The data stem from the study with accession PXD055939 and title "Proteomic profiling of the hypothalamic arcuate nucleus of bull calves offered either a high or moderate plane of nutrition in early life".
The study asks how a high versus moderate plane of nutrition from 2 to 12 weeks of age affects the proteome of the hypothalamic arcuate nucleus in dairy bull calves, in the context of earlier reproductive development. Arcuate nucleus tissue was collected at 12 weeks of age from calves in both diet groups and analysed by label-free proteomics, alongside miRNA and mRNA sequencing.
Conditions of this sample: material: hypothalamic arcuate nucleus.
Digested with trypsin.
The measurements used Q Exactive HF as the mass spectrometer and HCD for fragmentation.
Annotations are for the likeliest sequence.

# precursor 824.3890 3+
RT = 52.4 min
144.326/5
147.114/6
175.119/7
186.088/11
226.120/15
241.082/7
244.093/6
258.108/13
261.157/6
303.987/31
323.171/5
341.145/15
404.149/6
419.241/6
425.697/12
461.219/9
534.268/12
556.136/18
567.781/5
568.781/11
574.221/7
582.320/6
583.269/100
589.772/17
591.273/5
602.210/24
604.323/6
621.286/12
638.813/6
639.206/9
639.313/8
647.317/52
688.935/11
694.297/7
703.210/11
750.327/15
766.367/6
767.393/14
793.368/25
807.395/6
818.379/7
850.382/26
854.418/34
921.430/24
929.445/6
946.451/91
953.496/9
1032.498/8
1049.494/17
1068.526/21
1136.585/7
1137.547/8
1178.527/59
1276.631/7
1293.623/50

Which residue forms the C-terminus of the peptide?
It is lysine (K).

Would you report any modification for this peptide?
Yes - carbamidomethylation on C5.

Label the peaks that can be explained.
y1 (147.114), PQ internal (226.120), QD internal (244.093), QE internal (258.108), PQD internal (341.145), b3 (419.241), b7²⁺ (425.697), b8²⁺ (461.219), b4 (534.268), b10²⁺ (589.772), y5 (604.323), y11-NH3²⁺ (638.813), y11-NH3²⁺ 13C (639.313), y11²⁺ (647.317), b5 (694.297), y6 (767.393), b6 (793.368), p-H2O³⁺ (818.379), b7 (850.382), y7 (854.418), b8 (921.430), y8 (953.496), b9 (1049.494), y9 (1068.526), b10 (1178.527), y11 (1293.623)

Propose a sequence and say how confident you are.
RVYDC(cam)VGAQEPQDVSYENTLK - 0.99

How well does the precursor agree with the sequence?
The calculated m/z equals 824.3884; accordingly, the error equals +0.7 ppm.